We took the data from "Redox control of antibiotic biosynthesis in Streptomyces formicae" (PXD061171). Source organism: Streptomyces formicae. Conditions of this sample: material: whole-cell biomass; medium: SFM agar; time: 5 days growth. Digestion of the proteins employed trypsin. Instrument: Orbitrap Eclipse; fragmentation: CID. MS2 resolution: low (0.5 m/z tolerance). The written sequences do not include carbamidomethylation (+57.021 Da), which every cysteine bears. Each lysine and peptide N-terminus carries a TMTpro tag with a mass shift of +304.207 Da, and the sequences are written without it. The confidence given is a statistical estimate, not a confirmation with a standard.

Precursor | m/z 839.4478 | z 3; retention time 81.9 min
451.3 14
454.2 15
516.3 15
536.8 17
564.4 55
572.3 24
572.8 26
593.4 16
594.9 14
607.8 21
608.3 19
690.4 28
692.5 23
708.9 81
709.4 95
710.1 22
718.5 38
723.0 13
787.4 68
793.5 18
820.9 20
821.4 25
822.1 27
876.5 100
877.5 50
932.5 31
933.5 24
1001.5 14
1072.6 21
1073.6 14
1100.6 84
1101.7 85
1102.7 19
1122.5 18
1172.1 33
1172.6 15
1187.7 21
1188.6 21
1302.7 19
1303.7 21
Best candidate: SGAAVGEPVAADSPAPTAFLEVR
Confidence: good, 90%
Mods: only the fixed ones; Molecular formula: C105[13C]7H179N27[15N]2O36; Monoisotopic mass: 2515.3243 Da; Matched intensity: 49%; Bonds covered: 11 of 22; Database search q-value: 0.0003
Explained peaks:
- y4, 516.3
- b9^2+, 536.8
- b10^2+, 572.3
- b11^2+, 607.8
- b5, 690.4
- b13^2+, 708.9
- y14^2+, 723.0
- y16^2+, 820.9
- b7, 876.5
- b7 M+1, 877.5
- y8, 932.5
- b19^2+, 1001.5
- b9, 1072.6
- b9 M+1, 1073.6
- y10, 1100.6
- b21^2+, 1122.5
- b22^2+, 1172.1
- y11, 1187.7
- y12, 1302.7